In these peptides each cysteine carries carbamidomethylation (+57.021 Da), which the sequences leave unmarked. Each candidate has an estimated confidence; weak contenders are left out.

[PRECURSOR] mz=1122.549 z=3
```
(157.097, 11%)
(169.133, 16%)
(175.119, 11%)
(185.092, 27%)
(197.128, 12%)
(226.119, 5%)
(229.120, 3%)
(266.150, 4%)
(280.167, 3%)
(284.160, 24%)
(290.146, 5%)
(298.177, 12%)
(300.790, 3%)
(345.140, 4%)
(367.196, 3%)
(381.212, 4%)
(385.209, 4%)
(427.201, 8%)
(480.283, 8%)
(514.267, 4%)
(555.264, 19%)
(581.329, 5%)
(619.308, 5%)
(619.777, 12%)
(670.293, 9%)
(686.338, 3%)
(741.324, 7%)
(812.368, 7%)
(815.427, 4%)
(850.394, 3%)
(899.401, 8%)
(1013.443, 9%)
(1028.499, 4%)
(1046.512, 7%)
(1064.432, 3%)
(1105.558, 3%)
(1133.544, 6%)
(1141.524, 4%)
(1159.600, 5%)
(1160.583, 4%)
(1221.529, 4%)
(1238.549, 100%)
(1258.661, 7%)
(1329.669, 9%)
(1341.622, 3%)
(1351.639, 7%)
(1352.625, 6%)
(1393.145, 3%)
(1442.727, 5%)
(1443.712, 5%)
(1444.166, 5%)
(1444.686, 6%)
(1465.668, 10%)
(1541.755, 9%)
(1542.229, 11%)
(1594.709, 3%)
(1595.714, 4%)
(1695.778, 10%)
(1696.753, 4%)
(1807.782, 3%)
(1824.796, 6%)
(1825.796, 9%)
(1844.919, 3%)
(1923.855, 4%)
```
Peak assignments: 175.12 -> y1 +R | 290.15 -> y2 +D | 427.20 -> y3 +H | 555.26 -> y4 +Q | 670.29 -> y5 +D | 741.32 -> y6 +A | 812.37 -> y7 +A | 899.40 -> y8 +S | 1013.44 -> y9 +N | 1238.55 -> y11 +PQ | 619.78 -> y11 2+ | 1351.64 -> y12 +L | 1465.67 -> y13 +N | 1594.71 -> y14 +E | 1695.78 -> y15 +T | 1824.80 -> y16 +E | 1923.86 -> y17 +V | 1393.15 -> y26 2+ | 1541.76 -> y29 2+ +PVT | 185.09 -> b2 +SP | 284.16 -> b3 +V | 381.21 -> b4 +P | 480.28 -> b5 +V | 581.33 -> b6 +T | 815.43 -> b8 +SF | 1133.54 -> b12 | 1329.67 -> b14 +PV | 1442.73 -> b15 +L | 1221.53 -> y11-NH3 | 1807.78 -> y16-NH3 | 266.15 -> b3-H2O | 157.10 -> a2 | 1105.56 -> a12 | 169.13 -> int PV-CO | 197.13 -> int PV | 226.12 -> int PQ | 229.12 -> int VE | 280.17 -> int PVT-H2O | 298.18 -> int PVT | 345.14 -> int TEN | 385.21 -> int PVTS | 619.31 -> int PVTSFS | 1595.71 -> y14 iso1 | 1825.80 -> y16 iso1
Matches:
- SPVPVTSFSSSGPVLVETENLPQNSAADQHDR: firm
Modified residues: none
Monoisotopic mass: 3364.6171 Da
Explained intensity: 82%
Bonds covered: 24 of 31
Source protein: Band 4.1-like protein 5 (Epb41l5, Q5FVG2)
Residues: 412-443

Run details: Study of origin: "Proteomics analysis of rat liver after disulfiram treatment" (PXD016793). Organism(s): Rattus norvegicus. Recorded for this sample: strain: Sprague-Dawley; material: liver; treatment: none (standard diet alone); dose: 0 mg/kg body weight; medium: standard diet; time: 12 weeks. Proteolysis was carried out with trypsin. Precursors were fragmented using HCD; instrument: Q Exactive.